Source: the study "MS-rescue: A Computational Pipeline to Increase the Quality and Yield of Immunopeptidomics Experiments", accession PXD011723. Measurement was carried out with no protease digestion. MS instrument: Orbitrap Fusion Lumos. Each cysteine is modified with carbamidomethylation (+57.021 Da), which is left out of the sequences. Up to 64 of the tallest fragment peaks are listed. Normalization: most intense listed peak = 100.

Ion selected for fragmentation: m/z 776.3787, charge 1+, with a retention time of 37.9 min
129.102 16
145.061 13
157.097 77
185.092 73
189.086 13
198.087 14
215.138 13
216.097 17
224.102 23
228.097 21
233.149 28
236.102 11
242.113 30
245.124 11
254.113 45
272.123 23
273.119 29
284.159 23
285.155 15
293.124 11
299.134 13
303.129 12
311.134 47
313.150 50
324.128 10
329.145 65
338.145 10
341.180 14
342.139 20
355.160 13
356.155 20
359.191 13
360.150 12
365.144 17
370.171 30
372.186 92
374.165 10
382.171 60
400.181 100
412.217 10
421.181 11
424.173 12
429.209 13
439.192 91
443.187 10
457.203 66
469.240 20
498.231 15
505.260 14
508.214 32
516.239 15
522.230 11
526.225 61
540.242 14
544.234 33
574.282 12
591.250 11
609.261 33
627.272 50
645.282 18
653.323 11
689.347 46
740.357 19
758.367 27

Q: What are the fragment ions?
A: 233.149 [y2 +TL] | 505.260 [y6] | 689.347 [y8 +PS] | 185.092 [b2 +SP] | 272.123 [b3 +S] | 329.145 [b4 +G] | 400.181 [b5 +A] | 457.203 [b6 +G] | 544.234 [b7 +S] | 645.282 [b8 +T] | 215.138 [y2-H2O] | 359.191 [y4-H2O] | 574.282 [y7-H2O] | 311.134 [b4-H2O] | 382.171 [b5-H2O] | 439.192 [b6-H2O] | 526.225 [b7-H2O] | 627.272 [b8-H2O] | 157.097 [a2] | 372.186 [a5] | 429.209 [a6] | 516.239 [a7] | 758.367 [precursor-H2O] | 145.061 [int. SG] | 189.086 [int. ST] | 198.087 [int. SGA-H2O] | 216.097 [int. SGA] | 224.102 [int. PSG-H2O] | 242.113 [int. PSG] | 273.119 [int. SGAG] | 313.150 [int. PSGA] | 370.171 [int. PSGAG]

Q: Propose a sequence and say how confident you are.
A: SPSGAGSTL
Confidence: confident
Other candidates: none